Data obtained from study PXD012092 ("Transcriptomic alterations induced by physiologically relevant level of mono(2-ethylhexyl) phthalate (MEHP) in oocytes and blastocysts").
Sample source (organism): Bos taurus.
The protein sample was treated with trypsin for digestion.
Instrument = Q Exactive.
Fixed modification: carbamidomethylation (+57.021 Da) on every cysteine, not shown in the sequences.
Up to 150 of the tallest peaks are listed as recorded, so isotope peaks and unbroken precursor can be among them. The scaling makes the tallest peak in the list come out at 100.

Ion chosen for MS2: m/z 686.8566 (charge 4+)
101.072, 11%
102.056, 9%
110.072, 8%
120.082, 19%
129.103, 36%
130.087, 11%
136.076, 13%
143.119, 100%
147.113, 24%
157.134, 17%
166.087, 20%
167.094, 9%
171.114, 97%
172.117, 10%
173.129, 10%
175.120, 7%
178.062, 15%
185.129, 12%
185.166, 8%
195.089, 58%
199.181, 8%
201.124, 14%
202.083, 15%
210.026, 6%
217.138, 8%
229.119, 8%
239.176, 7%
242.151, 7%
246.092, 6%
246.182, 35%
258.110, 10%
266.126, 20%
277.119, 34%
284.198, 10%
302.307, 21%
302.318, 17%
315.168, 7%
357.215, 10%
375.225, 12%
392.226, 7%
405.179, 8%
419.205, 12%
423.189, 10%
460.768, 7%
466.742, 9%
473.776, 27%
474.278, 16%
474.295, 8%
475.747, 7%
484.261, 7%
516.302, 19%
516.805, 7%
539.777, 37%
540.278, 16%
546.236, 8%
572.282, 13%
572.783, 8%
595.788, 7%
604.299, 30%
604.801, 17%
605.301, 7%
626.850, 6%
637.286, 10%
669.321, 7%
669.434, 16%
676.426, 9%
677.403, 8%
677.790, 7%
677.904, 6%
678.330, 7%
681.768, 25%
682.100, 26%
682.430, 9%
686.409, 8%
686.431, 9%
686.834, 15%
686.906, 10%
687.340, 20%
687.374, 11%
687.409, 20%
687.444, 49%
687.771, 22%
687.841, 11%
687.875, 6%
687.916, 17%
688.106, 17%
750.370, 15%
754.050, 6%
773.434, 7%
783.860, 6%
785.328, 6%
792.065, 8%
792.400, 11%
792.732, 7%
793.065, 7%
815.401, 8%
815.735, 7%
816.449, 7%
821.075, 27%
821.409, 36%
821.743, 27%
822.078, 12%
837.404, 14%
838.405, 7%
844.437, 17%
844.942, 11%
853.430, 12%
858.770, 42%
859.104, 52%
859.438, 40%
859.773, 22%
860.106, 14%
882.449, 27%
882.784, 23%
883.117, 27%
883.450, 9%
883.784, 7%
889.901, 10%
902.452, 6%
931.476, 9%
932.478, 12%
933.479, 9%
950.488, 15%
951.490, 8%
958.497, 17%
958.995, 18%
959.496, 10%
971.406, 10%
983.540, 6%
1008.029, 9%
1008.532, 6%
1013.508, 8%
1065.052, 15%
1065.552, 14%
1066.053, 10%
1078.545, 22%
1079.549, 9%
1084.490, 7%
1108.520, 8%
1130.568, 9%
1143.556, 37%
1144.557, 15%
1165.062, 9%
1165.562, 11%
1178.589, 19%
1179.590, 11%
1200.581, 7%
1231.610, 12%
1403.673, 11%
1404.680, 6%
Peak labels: 147.113: y1 +K; 246.182: y2 +V; 375.225: y3 +E; 474.295: y4 +V; 816.449: y7 +ENV; 931.476: y8 +D; 1143.556: y10 +PD; 572.282: y10^2; 1403.673: y12 +PY; 844.437: y14^2 +RK; 958.497: y16^2 +ID; 1008.029: y17^2 +V; 1065.052: y18^2 +N; 1130.568: y19^2 +M; 754.050: y19^3; 792.065: y20^3 +N; 821.075: y21^3 +S; 858.770: y22^3 +L; 882.449: y23^3 +A; 171.114: b2 +VA; 284.198: b3 +L; 129.103: y1-18; 130.087: y1-17; 357.215: y3-18; 1178.589: y20-18^2; 143.119: a2; 315.168: internal LSN; 102.056: immonium E; 136.076: immonium Y; 172.117: b2 iso1; 572.783: y10^2 iso1; 792.400: y20^3 iso1; 792.732: y20^3 iso2; 793.065: y20^3 iso3; 821.409: y21^3 iso1; 821.743: y21^3 iso2; 822.078: y21^3 iso3; 844.942: y14^2 iso1; 859.104: y22^3 iso1; 859.438: y22^3 iso2; 859.773: y22^3 iso3; 882.784: y23^3 iso1; 883.117: y23^3 iso2; 883.450: y23^3 iso3; 958.995: y16^2 iso1; 959.496: y16^2 iso2; 1008.532: y17^2 iso1; 1065.552: y18^2 iso1; 1066.053: y18^2 iso2; 1144.557: y10 iso1; 1404.680: y12 iso1
Peptide: VALSNMNVIDRKPYPDDENVVEVK 99%
Modifications: none
Precursor error: +4.4 ppm
Explained intensity: 45%
Bond coverage: 17 of 23
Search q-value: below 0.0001
Species: Bos taurus
Measured neutral mass: 2743.397 Da
Order not fixed by the main ion series: I9-D10, R11-K12, P13-Y14, P15-D16, E18-V20